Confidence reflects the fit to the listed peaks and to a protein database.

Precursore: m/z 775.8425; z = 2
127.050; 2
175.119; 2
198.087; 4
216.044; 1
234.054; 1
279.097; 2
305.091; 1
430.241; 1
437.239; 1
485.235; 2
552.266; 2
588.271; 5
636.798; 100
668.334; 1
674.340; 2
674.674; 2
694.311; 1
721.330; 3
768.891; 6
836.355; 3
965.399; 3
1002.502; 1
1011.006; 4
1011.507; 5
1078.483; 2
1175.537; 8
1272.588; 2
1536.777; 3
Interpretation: YDPPLEDGAM(diox)PSAR
Certainty: highly likely, 85%
Close rivals: something unlisted, less likely, 15%
Molecular formula: C65H99N17O25S
Share of listed intensity explained: 80%
Bond coverage: 9 of 13
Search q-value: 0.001
Protein: F-actin-capping protein subunit beta (CAPZB, P47756)
Residues whose order the peaks leave open: G8-M10, P11-A13
Fragment matches: 636.798 y12++, 1175.537 y11, 588.271 y11++, 965.399 y9, 721.330 y7, 836.355 y8, 1078.483 y10, 1272.588 y12, 552.266 internal PPLED, 279.097 b2, 175.119 y1, 430.241 y4, 437.239 internal PPLE, 694.311 y13++

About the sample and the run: Taxonomy: Homo sapiens. Conditions of this sample: material: PBMC-derived macrophages; treatment: IFN-gamma; dose: 10 ng/mL; time: 48 h; medium: RPMI-1640 with 5% human serum and M-CSF. Peptides were generated by digestion with trypsin. Acquired on Orbitrap Exploris 480 with HCD.